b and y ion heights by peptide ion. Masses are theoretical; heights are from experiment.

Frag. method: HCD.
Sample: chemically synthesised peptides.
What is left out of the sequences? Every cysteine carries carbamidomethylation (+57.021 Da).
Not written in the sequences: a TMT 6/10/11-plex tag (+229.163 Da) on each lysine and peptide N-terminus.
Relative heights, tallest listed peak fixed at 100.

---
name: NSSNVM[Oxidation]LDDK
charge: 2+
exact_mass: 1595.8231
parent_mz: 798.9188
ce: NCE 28
mass_to_charge: [344.21,376.28,431.25,491.30,518.28,606.33,632.32,719.41,731.39,866.45,878.42,965.52,991.51,1079.56,1106.53,1166.59,1221.56,1253.62]
rel: [21,100,12,68,9,10,17,11,32,11,5,3,4,2,18,3,19,4]
ion: ["b1","y1","b2","y2","b3","y3","b4","y4","b5","y5","b6","y6","b7","y7","b8","y8","b9","y9"]

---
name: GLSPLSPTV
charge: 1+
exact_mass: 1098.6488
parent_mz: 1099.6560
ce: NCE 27
mass_to_charge: [287.19,316.19,400.28,403.22,487.31,613.36,697.44,700.39,784.48,881.53,982.58]
rel: [2,9,13,4,49,17,38,7,100,1,10]
ion: ["b1","y3","b2","y4","b3","y6","b5","y7","b6","b7","b8"]

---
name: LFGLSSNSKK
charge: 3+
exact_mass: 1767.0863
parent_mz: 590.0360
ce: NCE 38
mass_to_charge: [343.25,376.28,490.32,511.32,547.34,554.84,639.89,660.43,713.43]
rel: [100,60,40,20,40,20,40,20,80]
ion: ["b1","y1","b2","y5^2+","b3","y6^2+","y8^2+","b4","y9^2+"]